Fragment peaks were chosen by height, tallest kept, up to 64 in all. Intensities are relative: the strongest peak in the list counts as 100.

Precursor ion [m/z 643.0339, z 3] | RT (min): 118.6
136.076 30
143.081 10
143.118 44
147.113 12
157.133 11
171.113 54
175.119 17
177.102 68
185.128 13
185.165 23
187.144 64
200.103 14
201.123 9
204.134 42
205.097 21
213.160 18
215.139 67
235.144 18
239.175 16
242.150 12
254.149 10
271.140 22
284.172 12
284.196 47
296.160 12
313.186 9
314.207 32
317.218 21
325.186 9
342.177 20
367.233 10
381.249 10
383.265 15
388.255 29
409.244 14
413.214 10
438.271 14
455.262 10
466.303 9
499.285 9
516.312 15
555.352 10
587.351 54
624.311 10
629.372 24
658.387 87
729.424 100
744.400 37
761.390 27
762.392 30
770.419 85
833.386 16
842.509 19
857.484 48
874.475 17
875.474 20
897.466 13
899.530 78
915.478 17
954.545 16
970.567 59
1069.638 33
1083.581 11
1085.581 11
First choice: VAIVTASTDGIGLAAAQALGK
Reliability: confident, 99%
Precursor error: +0.7 ppm | Bond coverage: 16 of 20 | Neutral mass: 1926.080 Da | Residues whose order the peaks leave open: V1-A2, T5-A6, S7-D9
Fragment annotation:
143.081: internal-AA
143.118: a2
147.113: y1
157.133: internal-AI-CO
171.113: b2
185.128: internal-AI
185.165: internal-IV-CO
200.103: internal-AQ
201.123: internal-VT
204.134: y2
213.160: internal-IV
242.150: internal-GLA
271.140: internal-AAQ
284.196: b3
313.186: internal-QAL
317.218: y3
342.177: internal-AAAQ
383.265: b4
388.255: y4
466.303: b5-H2O
499.285: y5-NH3
516.312: y5
555.352: b6
587.351: y6
658.387: y7
729.424: y8
842.509: y9
897.466: b10-H2O
899.530: y10
915.478: b10
1069.638: y12
1085.581: b12
Another precursor seems to contribute: TLVLLDNLNIR, charge 2, m/z 642.39; its peaks: y1 175.119, b2 215.139, b3 314.207, y5 629.372, y6 744.400, y7 857.484, y8 970.567

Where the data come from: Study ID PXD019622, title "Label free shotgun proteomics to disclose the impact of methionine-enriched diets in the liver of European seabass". The sample analysed here came from Dicentrarchus labrax. The sample was digested using trypsin. For these measurements the instrument was Q Exactive.